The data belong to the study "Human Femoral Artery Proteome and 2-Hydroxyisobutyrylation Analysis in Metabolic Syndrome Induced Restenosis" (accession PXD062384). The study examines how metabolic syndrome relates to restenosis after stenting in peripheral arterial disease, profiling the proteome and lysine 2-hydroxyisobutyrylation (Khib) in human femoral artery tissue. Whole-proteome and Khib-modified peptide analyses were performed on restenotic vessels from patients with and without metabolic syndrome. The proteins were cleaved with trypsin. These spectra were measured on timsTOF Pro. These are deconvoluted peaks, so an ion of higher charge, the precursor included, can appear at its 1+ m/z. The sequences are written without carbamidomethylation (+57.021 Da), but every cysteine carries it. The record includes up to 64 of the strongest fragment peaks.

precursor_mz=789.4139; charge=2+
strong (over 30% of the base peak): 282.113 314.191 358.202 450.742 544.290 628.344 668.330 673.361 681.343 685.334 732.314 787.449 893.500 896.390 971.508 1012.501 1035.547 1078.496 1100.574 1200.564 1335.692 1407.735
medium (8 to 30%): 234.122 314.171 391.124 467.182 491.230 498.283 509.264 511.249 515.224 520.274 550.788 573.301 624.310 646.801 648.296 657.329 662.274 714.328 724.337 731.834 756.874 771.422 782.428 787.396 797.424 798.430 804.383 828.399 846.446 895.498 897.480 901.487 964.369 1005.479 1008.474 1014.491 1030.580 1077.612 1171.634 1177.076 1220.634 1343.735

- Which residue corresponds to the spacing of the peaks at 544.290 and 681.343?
  Gap 137.053: histidine (H), residue mass 137.059.

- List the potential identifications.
  YAAELHLVHWNPK - 99%

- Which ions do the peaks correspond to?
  [(314.171, "internal AEL"), (358.202, "y3"), (544.290, "y4"), (628.344, "y10-NH3²⁺"), (681.343, "y5"), (685.334, "b6"), (798.430, "b7"), (893.500, "y7"), (897.480, "b8"), (1220.634, "b10"), (1343.735, "y11")]

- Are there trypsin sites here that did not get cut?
  There are none.